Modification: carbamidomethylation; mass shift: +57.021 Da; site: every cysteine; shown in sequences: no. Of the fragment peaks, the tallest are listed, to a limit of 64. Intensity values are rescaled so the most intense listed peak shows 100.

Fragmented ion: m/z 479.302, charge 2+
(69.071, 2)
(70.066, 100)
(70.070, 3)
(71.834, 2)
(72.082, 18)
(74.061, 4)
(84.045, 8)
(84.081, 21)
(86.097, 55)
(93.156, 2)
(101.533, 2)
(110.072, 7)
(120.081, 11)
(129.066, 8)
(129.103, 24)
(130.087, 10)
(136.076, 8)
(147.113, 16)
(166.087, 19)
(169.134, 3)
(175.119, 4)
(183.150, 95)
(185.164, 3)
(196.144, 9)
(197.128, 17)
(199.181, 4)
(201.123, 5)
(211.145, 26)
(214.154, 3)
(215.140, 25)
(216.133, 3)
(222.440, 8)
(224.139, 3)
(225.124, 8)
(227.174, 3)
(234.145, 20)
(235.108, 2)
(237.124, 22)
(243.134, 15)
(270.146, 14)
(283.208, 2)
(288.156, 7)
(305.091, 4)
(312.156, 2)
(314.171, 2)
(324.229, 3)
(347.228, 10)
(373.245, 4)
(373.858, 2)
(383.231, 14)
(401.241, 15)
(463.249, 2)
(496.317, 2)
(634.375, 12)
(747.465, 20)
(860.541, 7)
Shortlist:
1. PILSSIISK - high, 99%
Backbone bonds with an ion: 6 of 8; Source protein: Altered inheritance of mitochondria protein 11 (AIM11, A0A8S9A2V0); Location: 2-10
Fragment assignments:
(69.071, 2) = ?
(70.066, 100) = imm P
(70.070, 3) = ?
(71.834, 2) = ?
(72.082, 18) = ?
(74.061, 4) = ?
(84.045, 8) = ?
(84.081, 21) = imm K-NH3
(86.097, 55) = imm L/I
(93.156, 2) = ?
(101.533, 2) = ?
(110.072, 7) = ?
(120.081, 11) = ?
(129.066, 8) = ?
(129.103, 24) = y1-H2O
(130.087, 10) = y1-NH3
(136.076, 8) = ?
(147.113, 16) = y1
(166.087, 19) = ?
(169.134, 3) = ?
(175.119, 4) = ?
(183.150, 95) = a2
(185.164, 3) = ?
(196.144, 9) = ?
(197.128, 17) = ?
(199.181, 4) = int(IL-CO)
(201.123, 5) = int(LS)
(211.145, 26) = b2
(214.154, 3) = ?
(215.140, 25) = ?
(216.133, 3) = y2-H2O
(222.440, 8) = ?
(224.139, 3) = ?
(225.124, 8) = ?
(227.174, 3) = int(IL)
(234.145, 20) = y2
(235.108, 2) = ?
(237.124, 22) = ?
(243.134, 15) = ?
(270.146, 14) = int(LSS-H2O)
(283.208, 2) = ?
(288.156, 7) = int(LSS)
(305.091, 4) = ?
(312.156, 2) = ?
(314.171, 2) = ?
(324.229, 3) = b3
(347.228, 10) = y3
(373.245, 4) = ?
(373.858, 2) = ?
(383.231, 14) = ?
(401.241, 15) = int(ILSS)
(463.249, 2) = ?
(496.317, 2) = ?
(634.375, 12) = y6
(747.465, 20) = y7
(860.541, 7) = y8

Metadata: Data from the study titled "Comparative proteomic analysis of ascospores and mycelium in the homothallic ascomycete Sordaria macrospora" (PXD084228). In terms of species, the sample is from Sordaria macrospora. Experimental condition: genotype: wild type; medium: SWG medium. The protease here was trypsin. Acquisition: HCD on Q Exactive HF.